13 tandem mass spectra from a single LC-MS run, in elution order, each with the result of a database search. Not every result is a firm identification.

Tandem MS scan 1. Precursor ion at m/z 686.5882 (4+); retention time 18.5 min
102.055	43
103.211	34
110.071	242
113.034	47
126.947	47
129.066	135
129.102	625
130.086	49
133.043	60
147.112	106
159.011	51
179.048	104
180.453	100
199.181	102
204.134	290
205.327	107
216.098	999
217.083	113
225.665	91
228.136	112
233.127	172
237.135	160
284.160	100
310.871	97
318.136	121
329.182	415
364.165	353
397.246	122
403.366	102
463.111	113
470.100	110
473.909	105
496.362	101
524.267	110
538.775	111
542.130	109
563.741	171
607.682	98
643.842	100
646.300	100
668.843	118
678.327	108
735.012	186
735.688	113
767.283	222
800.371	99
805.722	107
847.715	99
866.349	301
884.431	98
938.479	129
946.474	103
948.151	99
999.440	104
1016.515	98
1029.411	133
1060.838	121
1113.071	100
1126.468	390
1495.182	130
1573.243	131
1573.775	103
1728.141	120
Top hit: SQLVIHQRTHTGEKPYQC[Carbamidomethyl]SEC[Carbamidomethyl]GK
Confidence: 0.90
Peak labels: 216.098 -> b2, 129.102 -> y1-H2O, 329.182 -> b3, 364.165 -> y3, 204.134 -> y2, 110.071 -> immonium H, 805.722 -> y20+++, 147.112 -> y1, 133.043 -> immonium C(cam), 130.086 -> y1-NH3, 102.055 -> immonium E

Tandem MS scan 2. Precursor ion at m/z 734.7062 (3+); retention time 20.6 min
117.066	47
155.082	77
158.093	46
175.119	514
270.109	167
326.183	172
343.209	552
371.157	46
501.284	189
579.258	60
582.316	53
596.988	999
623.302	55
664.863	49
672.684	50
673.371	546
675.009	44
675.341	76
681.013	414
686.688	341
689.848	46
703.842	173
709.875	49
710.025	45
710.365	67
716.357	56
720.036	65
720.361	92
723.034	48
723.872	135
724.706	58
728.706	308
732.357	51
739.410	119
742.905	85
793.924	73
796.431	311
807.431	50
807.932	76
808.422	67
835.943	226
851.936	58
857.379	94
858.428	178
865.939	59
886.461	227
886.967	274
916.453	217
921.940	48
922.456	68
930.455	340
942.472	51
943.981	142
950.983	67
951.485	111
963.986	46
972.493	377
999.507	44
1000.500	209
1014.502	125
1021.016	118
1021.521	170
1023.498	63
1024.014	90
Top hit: GSPGDTGERPAGPARGPGLEPAR
Confidence: 0.90
Peak labels: 343.209 -> y3, 673.371 -> y14++, 175.119 -> y1, 972.493 -> y20-NH3++, 686.688 -> y21+++, 930.455 -> b20++, 796.431 -> y8, 728.706 -> prec-H2O+++, 886.967 -> y18-NH3++ isotope, 886.461 -> y18-NH3++, 835.943 -> y17-NH3++, 703.842 -> b15++, 326.183 -> y3-NH3, 1021.521 -> y21-NH3++ isotope, 270.109 -> int(PGD), 943.981 -> y19-NH3++, 1014.502 -> b22++, 739.410 -> y7, 1021.016 -> y21-NH3++, 857.379 -> b9, 742.905 -> y15-NH3++, 155.082 -> int(PG), 807.932 -> y16-NH3++ isotope, 865.939 -> b19++, 732.357 -> b16++, 807.431 -> y16-NH3++, 664.863 -> y14-NH3++, 921.940 -> b20-NH3++, 117.066 -> a2, 158.093 -> y1-NH3, 371.157 -> int(PGDT)

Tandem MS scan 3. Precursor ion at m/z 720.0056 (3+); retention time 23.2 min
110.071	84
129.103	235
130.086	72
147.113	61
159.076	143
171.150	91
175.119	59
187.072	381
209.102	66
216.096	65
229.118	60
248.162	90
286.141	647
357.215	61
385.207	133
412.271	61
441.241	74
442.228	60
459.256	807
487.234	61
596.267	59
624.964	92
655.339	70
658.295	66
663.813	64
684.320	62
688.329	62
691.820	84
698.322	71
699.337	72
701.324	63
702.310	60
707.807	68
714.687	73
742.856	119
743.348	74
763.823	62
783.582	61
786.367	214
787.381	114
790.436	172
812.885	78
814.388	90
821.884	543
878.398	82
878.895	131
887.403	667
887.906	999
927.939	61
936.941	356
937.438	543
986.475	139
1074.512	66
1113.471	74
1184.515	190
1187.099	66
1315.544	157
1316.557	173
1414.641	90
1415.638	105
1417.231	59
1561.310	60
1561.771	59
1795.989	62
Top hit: GEVVMASSAHDRLAC[Carbamidomethyl]DPNTK
Confidence: 0.99
Peak labels: 887.906 -> y16++ isotope, 459.256 -> y4, 887.403 -> y16++, 286.141 -> b3, 821.884 -> y15++, 937.438 -> y17++ isotope, 187.072 -> b2, 936.941 -> y17++, 129.103 -> y1-H2O, 786.367 -> y14++, 159.076 -> a2, 986.475 -> y18++, 385.207 -> b4, 878.895 -> y16-NH3++, 742.856 -> y13++, 624.964 -> y17+++, 814.388 -> b9-H2O, 248.162 -> y2, 110.071 -> immonium H, 878.398 -> y16-H2O++, 812.885 -> y15-H2O++, 441.241 -> y4-H2O, 743.348 -> b8-H2O, 130.086 -> y1-NH3, 699.337 -> y12++, 209.102 -> int(AH), 216.096 -> int(NT), 663.813 -> y11++, 147.113 -> y1, 927.939 -> y17-H2O++, 357.215 -> a4, 442.228 -> y4-NH3, 229.118 -> int(EV)

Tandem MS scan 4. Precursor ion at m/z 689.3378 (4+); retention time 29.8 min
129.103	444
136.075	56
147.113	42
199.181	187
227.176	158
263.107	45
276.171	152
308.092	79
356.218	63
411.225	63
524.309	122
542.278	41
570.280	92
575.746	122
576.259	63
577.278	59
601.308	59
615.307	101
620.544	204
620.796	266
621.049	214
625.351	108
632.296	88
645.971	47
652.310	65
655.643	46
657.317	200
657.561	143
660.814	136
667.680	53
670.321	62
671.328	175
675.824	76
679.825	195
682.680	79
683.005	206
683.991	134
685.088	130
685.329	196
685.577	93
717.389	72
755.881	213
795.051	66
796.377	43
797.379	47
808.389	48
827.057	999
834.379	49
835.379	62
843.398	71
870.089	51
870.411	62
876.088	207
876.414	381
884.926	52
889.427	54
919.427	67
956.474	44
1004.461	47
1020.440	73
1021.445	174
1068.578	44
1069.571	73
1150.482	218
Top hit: KFPC[Carbamidomethyl]TRPPC[Carbamidomethyl]TGVVDC[Carbamidomethyl]YVSRPTEK
Confidence: 0.90
Peak labels: 827.057 -> b21+++, 129.103 -> y1-H2O, 620.796 -> y21++++ isotope, 621.049 -> y21++++ 2nd isotope, 620.544 -> y21++++, 276.171 -> b2, 570.280 -> y9++, 717.389 -> y6, 136.075 -> immonium Y, 808.389 -> b14++, 797.379 -> y14-NH3++, 655.643 -> y17+++, 147.113 -> y1

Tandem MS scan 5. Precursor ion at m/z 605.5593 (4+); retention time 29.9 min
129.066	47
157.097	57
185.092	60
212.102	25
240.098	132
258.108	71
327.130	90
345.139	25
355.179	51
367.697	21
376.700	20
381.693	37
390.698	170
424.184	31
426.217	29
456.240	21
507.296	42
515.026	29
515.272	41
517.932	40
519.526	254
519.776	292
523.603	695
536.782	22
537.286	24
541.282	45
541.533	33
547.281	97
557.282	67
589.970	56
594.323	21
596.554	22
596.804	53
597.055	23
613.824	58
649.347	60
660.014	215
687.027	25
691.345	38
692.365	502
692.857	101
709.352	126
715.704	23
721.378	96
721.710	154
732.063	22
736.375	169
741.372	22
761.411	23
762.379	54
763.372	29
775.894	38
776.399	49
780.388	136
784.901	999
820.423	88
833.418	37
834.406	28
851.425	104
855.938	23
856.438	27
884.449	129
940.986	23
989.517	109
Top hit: EQSPPLGAAPSSALSHQGWKNTR
Confidence: 0.99
Peak labels: 784.901 -> y14++, 523.603 -> y14+++, 692.365 -> y20+++, 519.776 -> y20++++ isotope, 519.526 -> y20++++, 660.014 -> y19+++, 736.375 -> y13++, 721.710 -> y21+++ isotope, 780.388 -> b8, 240.098 -> b2-H2O, 884.449 -> y17++, 709.352 -> b7, 989.517 -> y19++, 851.425 -> b9, 692.857 -> y12++, 547.281 -> y15+++, 721.378 -> y21+++, 327.130 -> b3-H2O, 820.423 -> y15++, 258.108 -> b2, 557.282 -> y9++, 649.347 -> y11++, 185.092 -> int(SP), 613.824 -> y10++, 157.097 -> int(SP-CO), 589.970 -> y17+++, 762.379 -> b8-H2O, 776.399 -> y14-H2O++ isotope, 129.066 -> int(GA), 541.282 -> y21++++, 507.296 -> int(PPLGAA), 775.894 -> y14-H2O++, 691.345 -> b7-H2O, 833.418 -> b9-H2O, 541.533 -> y21++++ isotope, 424.184 -> b4-H2O, 834.406 -> b9-NH3, 856.438 -> y16++ isotope, 345.139 -> b3, 855.938 -> y16++, 761.411 -> y6, 940.986 -> y18++

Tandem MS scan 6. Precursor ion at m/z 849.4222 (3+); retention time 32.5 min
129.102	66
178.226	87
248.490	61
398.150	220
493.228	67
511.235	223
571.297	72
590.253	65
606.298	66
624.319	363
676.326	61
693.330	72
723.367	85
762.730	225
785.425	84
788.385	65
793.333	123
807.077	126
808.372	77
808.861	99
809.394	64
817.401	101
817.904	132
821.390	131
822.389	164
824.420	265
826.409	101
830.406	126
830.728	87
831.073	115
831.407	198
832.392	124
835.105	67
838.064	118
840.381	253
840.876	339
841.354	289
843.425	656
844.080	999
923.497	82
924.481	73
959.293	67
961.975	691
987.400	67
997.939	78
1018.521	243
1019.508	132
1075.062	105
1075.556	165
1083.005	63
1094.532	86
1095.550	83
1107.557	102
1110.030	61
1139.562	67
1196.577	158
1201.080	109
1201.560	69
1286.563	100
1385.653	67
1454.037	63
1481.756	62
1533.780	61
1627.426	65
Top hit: EMHIIPQKAIVGEIGHGC[Carbamidomethyl]NEGEK
Confidence: 0.90
Peak labels: 961.975 -> y18++, 843.425 -> prec-H2O+++, 624.319 -> b5, 1018.521 -> y19++, 762.730 -> y21+++, 511.235 -> b4, 398.150 -> b3, 1075.556 -> y20++ isotope, 1075.062 -> y20++, 1107.557 -> b20++, 1286.563 -> y12, 987.400 -> y9, 493.228 -> b4-H2O, 129.102 -> y1-H2O

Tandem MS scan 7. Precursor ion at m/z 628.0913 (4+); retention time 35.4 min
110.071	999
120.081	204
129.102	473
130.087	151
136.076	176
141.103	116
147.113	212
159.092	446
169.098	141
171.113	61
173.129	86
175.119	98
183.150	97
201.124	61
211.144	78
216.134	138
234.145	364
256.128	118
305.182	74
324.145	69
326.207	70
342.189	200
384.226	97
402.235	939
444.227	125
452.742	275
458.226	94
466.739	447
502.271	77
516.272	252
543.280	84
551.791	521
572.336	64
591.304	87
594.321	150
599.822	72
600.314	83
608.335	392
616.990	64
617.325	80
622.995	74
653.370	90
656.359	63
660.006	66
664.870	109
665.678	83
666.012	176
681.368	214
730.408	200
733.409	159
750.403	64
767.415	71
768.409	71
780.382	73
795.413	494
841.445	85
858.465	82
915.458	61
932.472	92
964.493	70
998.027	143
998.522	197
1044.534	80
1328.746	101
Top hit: RGQPLENHVALIHWQSAGIPASK
Confidence: 0.99
Peak labels: 110.071 -> immonium H, 402.235 -> y4, 551.791 -> b10++, 795.413 -> b7, 129.102 -> y1-H2O, 466.739 -> b8++, 159.092 -> immonium W, 608.335 -> b11++, 234.145 -> y2, 516.272 -> b9++, 681.368 -> b6, 147.113 -> y1, 342.189 -> b3, 730.408 -> y8, 998.522 -> b18++ isotope, 666.012 -> b18+++ isotope, 733.409 -> b13++, 130.087 -> y1-NH3, 998.027 -> b18++, 169.098 -> int(PA), 216.134 -> y2-H2O, 256.128 -> int(PAS), 141.103 -> int(PA-CO), 664.870 -> b12++, 1328.746 -> b12, 183.150 -> int(PL-CO), 384.226 -> y4-H2O, 458.226 -> b8-NH3++, 932.472 -> b8, 653.370 -> a6, 591.304 -> y11++, 841.445 -> y9-NH3, 543.280 -> b10-NH3++, 665.678 -> b18+++, 858.465 -> y9, 211.144 -> int(PL), 622.995 -> b16+++, 305.182 -> y3, 599.822 -> b11-NH3++, 767.415 -> a7, 324.145 -> int(HW), 572.336 -> y6, 656.359 -> b12-NH3++, 171.113 -> int(VA)

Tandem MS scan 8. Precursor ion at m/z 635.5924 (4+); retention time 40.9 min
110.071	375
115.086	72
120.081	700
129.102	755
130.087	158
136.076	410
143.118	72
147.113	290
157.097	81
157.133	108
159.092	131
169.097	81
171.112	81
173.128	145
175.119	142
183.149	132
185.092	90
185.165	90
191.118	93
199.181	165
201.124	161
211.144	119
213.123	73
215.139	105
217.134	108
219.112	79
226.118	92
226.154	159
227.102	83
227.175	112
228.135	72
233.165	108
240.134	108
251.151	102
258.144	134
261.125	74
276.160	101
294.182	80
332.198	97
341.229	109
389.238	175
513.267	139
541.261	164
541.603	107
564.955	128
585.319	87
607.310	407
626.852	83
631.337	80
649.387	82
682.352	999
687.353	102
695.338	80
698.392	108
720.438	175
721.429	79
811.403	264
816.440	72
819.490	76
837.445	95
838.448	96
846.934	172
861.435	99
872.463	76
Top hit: ALRPEDPSSGFRHGNVVAFIIEK
Confidence: 0.90
Peak labels: 682.352 -> b6, 129.102 -> y1-H2O, 120.081 -> immonium F, 607.310 -> b17+++, 110.071 -> immonium H, 147.113 -> y1, 811.403 -> b15++, 389.238 -> y3, 720.438 -> y6, 199.181 -> int(II-CO), 541.261 -> b15+++, 130.087 -> y1-NH3, 258.144 -> y2-H2O, 227.175 -> int(II), 341.229 -> b3, 157.133 -> a2, 276.160 -> y2, 332.198 -> int(AFI), 837.445 -> y15++, 191.118 -> int(AF-CO), 185.092 -> int(PS), 227.102 -> int(PE), 649.387 -> y5, 157.097 -> int(PS-CO), 171.112 -> int(VA), 631.337 -> prec-NH3++++, 219.112 -> int(AF), 819.490 -> y7, 872.463 -> y16-NH3++, 143.118 -> int(VA-CO)

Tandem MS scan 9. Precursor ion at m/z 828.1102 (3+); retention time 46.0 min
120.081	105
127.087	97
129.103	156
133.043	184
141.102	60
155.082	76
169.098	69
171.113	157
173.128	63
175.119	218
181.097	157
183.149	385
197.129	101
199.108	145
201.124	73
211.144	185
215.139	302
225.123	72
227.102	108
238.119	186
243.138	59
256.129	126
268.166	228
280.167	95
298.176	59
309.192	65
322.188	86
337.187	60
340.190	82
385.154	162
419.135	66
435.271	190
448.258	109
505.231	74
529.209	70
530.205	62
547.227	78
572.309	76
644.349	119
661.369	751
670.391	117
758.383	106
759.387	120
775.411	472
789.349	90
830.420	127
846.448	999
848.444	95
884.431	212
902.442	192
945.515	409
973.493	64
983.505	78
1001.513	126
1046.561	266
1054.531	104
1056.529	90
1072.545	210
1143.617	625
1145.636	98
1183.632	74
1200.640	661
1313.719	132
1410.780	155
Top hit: ELC[Carbamidomethyl]GSNKLVAPLGPTVANPELFR
Confidence: 0.99
Peak labels: 846.448 -> y7, 661.369 -> y5, 1200.640 -> y11, 1143.617 -> y10, 775.411 -> y6, 945.515 -> y8, 183.149 -> int(PL-CO), 215.139 -> a2, 1046.561 -> y9, 268.166 -> int(VAP), 175.119 -> y1, 884.431 -> b8-H2O, 1072.545 -> b10, 902.442 -> b8, 435.271 -> y3, 238.119 -> int(GPT-H2O), 211.144 -> int(PL), 133.043 -> immonium C(cam), 385.154 -> b3-H2O, 171.113 -> int(VA), 181.097 -> int(PT-H2O), 1410.780 -> y13, 199.108 -> int(PT), 1313.719 -> y12, 256.129 -> int(GPT), 1001.513 -> b9, 644.349 -> y5-NH3, 227.102 -> int(PE), 758.383 -> y6-NH3, 120.081 -> immonium F, 1054.531 -> b10-H2O, 127.087 -> int(GP-CO), 280.167 -> int(PTV-H2O), 789.349 -> b7, 322.188 -> y2, 340.190 -> int(PEL), 983.505 -> b9-H2O, 572.309 -> y10++, 155.082 -> int(GP), 201.124 -> int(TV), 225.123 -> b2-H2O, 529.209 -> b5-H2O, 169.098 -> int(AP), 419.135 -> int(C[Carbamidomethyl]GSN), 173.128 -> int(TV-CO), 141.102 -> int(AP-CO), 243.138 -> b2, 298.176 -> int(PTV)

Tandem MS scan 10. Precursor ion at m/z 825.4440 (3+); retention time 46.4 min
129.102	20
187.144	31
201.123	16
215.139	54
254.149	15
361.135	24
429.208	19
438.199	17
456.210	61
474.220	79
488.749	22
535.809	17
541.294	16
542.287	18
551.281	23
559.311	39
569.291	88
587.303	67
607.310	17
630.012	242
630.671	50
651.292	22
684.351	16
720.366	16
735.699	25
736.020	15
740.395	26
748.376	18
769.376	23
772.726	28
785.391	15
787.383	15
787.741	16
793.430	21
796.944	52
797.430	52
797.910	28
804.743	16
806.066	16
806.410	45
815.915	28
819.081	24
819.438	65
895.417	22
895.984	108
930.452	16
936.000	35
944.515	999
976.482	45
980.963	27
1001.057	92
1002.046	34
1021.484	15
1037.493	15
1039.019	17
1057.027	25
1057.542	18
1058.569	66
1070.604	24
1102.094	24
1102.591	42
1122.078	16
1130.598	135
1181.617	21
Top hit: LTGSDLPPTINAGLYGNFRAQLR
Confidence: 0.90
Peak labels: 944.515 -> y17++, 1130.598 -> y21++, 895.984 -> y16++, 1001.057 -> y18++, 569.291 -> b6-H2O, 474.220 -> b5, 587.303 -> b6, 1058.569 -> y19++, 819.438 -> prec-H2O+++, 456.210 -> b5-H2O, 215.139 -> b2, 796.944 -> y14++, 1102.591 -> y20++ isotope, 559.311 -> a6, 936.000 -> y17-NH3++, 187.144 -> a2, 740.395 -> y13++, 361.135 -> int(TGSD), 1102.094 -> y20++, 684.351 -> b7, 1122.078 -> y21-NH3++, 254.149 -> b3-H2O

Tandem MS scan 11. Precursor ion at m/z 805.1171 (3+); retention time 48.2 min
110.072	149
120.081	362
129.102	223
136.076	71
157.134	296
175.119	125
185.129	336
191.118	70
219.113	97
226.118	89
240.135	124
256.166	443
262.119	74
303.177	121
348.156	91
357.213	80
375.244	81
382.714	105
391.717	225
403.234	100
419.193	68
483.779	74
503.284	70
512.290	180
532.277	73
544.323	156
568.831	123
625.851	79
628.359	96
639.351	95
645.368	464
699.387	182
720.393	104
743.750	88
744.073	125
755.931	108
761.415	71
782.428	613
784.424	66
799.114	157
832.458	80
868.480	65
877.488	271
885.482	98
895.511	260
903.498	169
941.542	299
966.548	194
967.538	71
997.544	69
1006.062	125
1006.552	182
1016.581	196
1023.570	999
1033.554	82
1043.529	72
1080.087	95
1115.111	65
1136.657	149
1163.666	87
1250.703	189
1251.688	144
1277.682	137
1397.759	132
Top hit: ALAFEKGSVLFNIGALHTQIGAR
Confidence: 0.99
Peak labels: 1023.570 -> y10, 782.428 -> y7, 645.368 -> y6, 256.166 -> b3, 120.081 -> immonium F, 185.129 -> b2, 941.542 -> y18++, 157.134 -> a2, 877.488 -> y17++, 895.511 -> y8, 391.717 -> y7++, 1016.581 -> b10, 966.548 -> y9, 1250.703 -> y12, 699.387 -> y13++, 1006.552 -> y10-NH3, 512.290 -> y10++, 903.498 -> b9, 799.114 -> prec-H2O+++, 544.323 -> y5, 1136.657 -> y11, 110.072 -> immonium H, 1277.682 -> b12, 1397.759 -> y13, 175.119 -> y1, 1006.062 -> y19++, 568.831 -> y11++, 303.177 -> y3, 755.931 -> y14++, 382.714 -> y7-H2O++, 403.234 -> b4, 885.482 -> b9-H2O, 219.113 -> int(AF), 639.351 -> b12++, 348.156 -> int(AFE), 357.213 -> int(GSVL), 625.851 -> y12++, 262.119 -> int(FN), 483.779 -> y9++, 532.277 -> b5, 503.284 -> y10-H2O++, 191.118 -> int(AF-CO), 997.544 -> y19-NH3++, 1115.111 -> y21++, 868.480 -> y17-H2O++

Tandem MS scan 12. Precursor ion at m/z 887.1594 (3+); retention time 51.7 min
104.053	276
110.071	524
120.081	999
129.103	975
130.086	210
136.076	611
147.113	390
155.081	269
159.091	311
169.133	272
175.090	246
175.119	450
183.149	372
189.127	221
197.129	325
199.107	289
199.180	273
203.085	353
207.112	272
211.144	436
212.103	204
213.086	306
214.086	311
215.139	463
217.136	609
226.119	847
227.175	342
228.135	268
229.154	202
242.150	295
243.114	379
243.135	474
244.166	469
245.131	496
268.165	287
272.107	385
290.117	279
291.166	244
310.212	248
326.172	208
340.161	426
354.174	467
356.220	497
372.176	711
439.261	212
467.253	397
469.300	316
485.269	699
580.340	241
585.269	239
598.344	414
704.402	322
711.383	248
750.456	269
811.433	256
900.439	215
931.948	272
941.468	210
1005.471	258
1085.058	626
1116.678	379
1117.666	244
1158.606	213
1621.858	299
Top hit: MPQQLLITLPTEASTWVKLQHPK
Confidence: 0.60
Peak labels: 129.103 -> y1-H2O, 110.071 -> immonium H, 244.166 -> y2, 147.113 -> y1, 159.091 -> immonium W, 1621.858 -> y14, 104.053 -> immonium M, 750.456 -> y6, 811.433 -> y14++, 711.383 -> b6, 130.086 -> y1-NH3

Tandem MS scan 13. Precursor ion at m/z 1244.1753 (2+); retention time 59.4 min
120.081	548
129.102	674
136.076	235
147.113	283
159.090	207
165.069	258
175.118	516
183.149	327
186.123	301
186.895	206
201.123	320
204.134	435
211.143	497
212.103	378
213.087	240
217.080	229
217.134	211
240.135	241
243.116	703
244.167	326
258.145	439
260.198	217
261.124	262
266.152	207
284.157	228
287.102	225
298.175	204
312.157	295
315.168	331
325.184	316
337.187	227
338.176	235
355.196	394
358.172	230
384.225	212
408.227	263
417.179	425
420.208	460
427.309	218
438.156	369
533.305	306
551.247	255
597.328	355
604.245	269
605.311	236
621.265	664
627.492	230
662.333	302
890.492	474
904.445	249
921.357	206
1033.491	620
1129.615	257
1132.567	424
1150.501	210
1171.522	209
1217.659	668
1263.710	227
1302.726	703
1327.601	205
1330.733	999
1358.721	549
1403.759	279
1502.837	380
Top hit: FSRDDIIGEVLIPLSGIELSEGK
Confidence: 0.90
Peak labels: 1330.733 -> a12, 129.102 -> y1-H2O, 621.265 -> b5, 1033.491 -> b9, 1358.721 -> b12, 120.081 -> immonium F, 420.208 -> y4, 258.145 -> int(LSG), 204.134 -> y2, 1132.567 -> b10, 355.196 -> int(PLSG), 597.328 -> int(PLSGIE), 315.168 -> y3-H2O, 662.333 -> y6, 186.123 -> y2-H2O, 147.113 -> y1, 604.245 -> b5-NH3, 1129.615 -> y11, 904.445 -> b8, 240.135 -> int(LSG-H2O), 298.175 -> int(PLS)

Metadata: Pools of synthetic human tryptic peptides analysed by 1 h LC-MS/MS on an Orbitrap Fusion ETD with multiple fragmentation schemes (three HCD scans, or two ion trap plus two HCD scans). Fragmentation by HCD. Source: synthetic peptides.